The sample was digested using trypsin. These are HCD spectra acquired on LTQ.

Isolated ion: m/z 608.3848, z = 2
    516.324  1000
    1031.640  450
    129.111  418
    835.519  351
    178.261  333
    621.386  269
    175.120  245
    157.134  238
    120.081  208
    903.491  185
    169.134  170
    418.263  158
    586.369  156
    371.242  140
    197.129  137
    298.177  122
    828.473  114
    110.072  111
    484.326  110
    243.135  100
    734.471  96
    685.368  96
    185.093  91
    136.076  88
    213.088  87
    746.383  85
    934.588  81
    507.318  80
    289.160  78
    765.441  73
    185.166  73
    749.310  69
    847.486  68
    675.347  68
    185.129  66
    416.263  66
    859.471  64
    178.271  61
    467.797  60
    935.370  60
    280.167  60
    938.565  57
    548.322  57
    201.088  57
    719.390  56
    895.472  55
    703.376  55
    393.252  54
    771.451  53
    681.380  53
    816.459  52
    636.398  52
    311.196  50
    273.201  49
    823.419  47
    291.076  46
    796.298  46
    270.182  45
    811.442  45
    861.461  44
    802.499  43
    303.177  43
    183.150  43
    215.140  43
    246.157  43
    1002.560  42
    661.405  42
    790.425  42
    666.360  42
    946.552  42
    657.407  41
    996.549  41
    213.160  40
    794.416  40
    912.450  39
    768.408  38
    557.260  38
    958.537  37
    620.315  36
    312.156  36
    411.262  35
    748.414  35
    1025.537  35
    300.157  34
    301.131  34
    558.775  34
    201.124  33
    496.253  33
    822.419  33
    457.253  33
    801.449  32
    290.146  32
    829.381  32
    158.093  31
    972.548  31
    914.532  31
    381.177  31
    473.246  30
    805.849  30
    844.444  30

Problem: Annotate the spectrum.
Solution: [(110.072, "imm H"), (157.134, "a2"), (158.093, "y1-NH3"), (175.120, "y1"), (185.129, "b2"), (280.167, "int. PVT-H2O"), (298.177, "int. PVT"), (311.196, "y5^2"), (371.242, "y3"), (411.262, "int. IPVT"), (418.263, "y7^2"), (467.797, "y8^2"), (484.326, "y4"), (507.318, "y9-H2O^2"), (516.324, "y9^2"), (548.322, "int. PVTIH"), (621.386, "y5"), (661.405, "int. PVTIHI"), (734.471, "y6"), (835.519, "y7"), (934.588, "y8"), (1031.640, "y9")]

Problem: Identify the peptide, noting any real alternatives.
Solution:
1) AIPVTIHIPVR [0.99]

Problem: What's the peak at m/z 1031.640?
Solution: m/z 1031.640, ion y9, the last 9 residues (PVTIHIPVR), charge 1+.